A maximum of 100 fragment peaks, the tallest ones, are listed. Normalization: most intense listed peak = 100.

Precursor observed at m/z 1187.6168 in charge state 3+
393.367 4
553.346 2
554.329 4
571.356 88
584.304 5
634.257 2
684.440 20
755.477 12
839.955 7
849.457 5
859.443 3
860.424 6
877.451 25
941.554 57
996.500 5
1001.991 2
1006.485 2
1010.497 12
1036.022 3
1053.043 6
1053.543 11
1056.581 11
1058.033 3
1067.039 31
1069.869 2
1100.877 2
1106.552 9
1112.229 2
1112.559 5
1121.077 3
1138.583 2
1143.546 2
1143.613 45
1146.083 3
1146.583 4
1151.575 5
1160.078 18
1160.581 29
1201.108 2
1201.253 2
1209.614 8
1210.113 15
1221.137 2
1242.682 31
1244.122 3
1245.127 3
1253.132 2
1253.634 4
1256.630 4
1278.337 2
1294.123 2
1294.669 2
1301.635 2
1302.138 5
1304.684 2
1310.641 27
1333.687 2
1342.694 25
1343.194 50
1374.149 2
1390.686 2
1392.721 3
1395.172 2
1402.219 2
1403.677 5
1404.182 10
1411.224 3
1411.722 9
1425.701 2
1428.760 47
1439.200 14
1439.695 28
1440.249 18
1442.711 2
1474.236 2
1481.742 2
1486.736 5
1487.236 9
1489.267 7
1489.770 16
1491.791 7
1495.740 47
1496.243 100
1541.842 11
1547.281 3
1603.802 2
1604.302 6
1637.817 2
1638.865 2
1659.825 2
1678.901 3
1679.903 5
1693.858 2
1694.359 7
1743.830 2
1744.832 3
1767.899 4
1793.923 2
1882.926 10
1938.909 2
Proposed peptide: LIQNDVGHPFSLAVFEDHLWVSDWAIPSVIR
Certainty: 0.99
Next best: none
Mods: none; Calculated mass: 3559.8252 Da; Intensity explained: 88%; Backbone bonds with an ion: 20 of 30; Source protein: Pro-epidermal growth factor (Egf, P01132); Residues: 685-715; Protein's organism: Mus musculus; Neutral mass: 3559.829 Da; Residues whose order the peaks leave open: N4-D5, V6-G7, P9-A13, P27-I30
Peak labels: 571.356 is y5, 684.440 is y6, 755.477 is y7, 941.554 is y8, 1056.581 is y9, 1143.613 is y10, 1242.682 is y11, 1428.760 is y12, 1541.842 is y13, 1678.901 is y14, 839.955 is y14^2, 1793.923 is y15, 1342.694 is y23^2, 1411.224 is y24^2, 1489.267 is y26^2, 1603.802 is y28^2, 1112.229 is y29^3, 584.304 is b5, 877.451 is b8, 1392.721 is b13, 1491.791 is b14, 1638.865 is b15, 1767.899 is b16, 1882.926 is b17, 1010.497 is b18^2, 1067.039 is b19^2, 1160.078 is b20^2, 1209.614 is b21^2, 1253.132 is b22^2, 1310.641 is b23^2, 1403.677 is b24^2, 1439.200 is b25^2, 1495.740 is b26^2, 1693.858 is b30^2, 553.346 is y5-H2O, 554.329 is y5-NH3, 1411.722 is y12-NH3, 1333.687 is y23-H2O^2, 1402.219 is y24-H2O^2, 859.443 is b8-H2O, 860.424 is b8-NH3, 1001.991 is b18-NH3^2, 1058.033 is b19-H2O^2, 1151.575 is b20-NH3^2, 1201.108 is b21-NH3^2, 1244.122 is b22-H2O^2, 1301.635 is b23-H2O^2, 1302.138 is b23-NH3^2, 1395.172 is b24-NH3^2, 1486.736 is b26-H2O^2, 1487.236 is b26-NH3^2, 849.457 is a8, 1112.559 is y29^3 M+1, 1160.581 is b20^2 M+1, 1210.113 is b21^2 M+1, 1253.634 is b22^2 M+1, 1343.194 is y23^2 M+1, 1404.182 is b24^2 M+1, 1439.695 is b25^2 M+1, 1489.770 is y26^2 M+1, 1496.243 is b26^2 M+1, 1604.302 is y28^2 M+1, 1679.903 is y14 M+1

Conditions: Material from Mus musculus was analysed. The sample: genotype: humanized sickle cell disease (Townes); material: urinary exosomes. Cleavage enzyme: trypsin. Instrument: LTQ Orbitrap; fragmentation: CID.